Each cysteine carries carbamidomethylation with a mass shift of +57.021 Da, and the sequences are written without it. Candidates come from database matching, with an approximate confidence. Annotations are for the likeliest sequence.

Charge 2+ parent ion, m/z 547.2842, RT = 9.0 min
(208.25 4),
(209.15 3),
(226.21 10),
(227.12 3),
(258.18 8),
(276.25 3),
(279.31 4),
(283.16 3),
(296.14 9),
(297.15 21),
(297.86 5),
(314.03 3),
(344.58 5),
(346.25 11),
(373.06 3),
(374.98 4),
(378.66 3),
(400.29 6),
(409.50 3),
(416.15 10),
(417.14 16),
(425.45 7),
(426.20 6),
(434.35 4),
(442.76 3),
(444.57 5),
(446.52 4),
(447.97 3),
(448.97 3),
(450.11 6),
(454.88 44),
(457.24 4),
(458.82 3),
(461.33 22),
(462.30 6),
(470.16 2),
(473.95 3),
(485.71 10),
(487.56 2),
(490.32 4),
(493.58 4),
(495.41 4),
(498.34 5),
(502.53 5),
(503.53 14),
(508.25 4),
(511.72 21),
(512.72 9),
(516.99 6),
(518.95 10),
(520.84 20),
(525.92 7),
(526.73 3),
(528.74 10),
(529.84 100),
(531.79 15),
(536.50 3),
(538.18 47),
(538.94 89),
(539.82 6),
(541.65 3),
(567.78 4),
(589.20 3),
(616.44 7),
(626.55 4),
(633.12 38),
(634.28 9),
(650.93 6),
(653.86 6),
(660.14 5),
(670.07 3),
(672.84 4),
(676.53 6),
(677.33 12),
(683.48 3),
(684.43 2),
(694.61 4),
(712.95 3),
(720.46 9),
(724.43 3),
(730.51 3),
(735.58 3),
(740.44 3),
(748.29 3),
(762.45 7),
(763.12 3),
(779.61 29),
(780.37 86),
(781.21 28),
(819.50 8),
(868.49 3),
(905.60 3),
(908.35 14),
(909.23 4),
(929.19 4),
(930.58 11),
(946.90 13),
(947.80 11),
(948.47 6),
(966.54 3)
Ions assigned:
| m/z | ion |
|---|---|
| 258.18 | y2-NH3 |
| 296.14 | b3-H2O |
| 297.15 | b3-NH3 |
| 314.03 | b3 |
| 346.25 | y3 |
| 417.14 | y4 |
| 454.88 | y8²⁺ |
| 461.33 | b4 |
| 462.30 | b4 13C |
| 511.72 | y9²⁺ |
| 538.18 | p-H2O²⁺ |
| 633.12 | y6 |
| 634.28 | y6 13C |
| 677.33 | b6 |
| 748.29 | b7 |
| 762.45 | y7-H2O |
| 780.37 | y7 |
| 781.21 | y7 13C |
| 819.50 | b8 |
| 908.35 | y8 |
| 909.23 | y8 13C |
| 930.58 | b9-NH3 |
Interpretation: ANKFSEAAQK - 99%
Modified residues: none | Theoretical neutral mass: 1092.5564 Da | Mass error: -2.3 ppm | Explained intensity: 41% | Cleavages seen: 7 of 9 | Protein's organism: Trichococcus patagoniensis | Measured neutral mass: 1092.554 Da | Stretches of unproven order: S5-E6, Q9-K10

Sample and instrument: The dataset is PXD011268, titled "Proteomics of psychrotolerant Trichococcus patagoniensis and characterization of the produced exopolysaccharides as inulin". Species of origin: Trichococcus patagoniensis. The sample: strain: DSM 18806T; material: cells; treatment: growth at 30 °C; extract: French press lysate, in-gel tryptic digest; fraction: gel slice d. Proteins were cut into peptides with trypsin. The instrument was LTQ Orbitrap, and the fragmentation method was CID. Fragment m/z values are accurate only to about 0.5.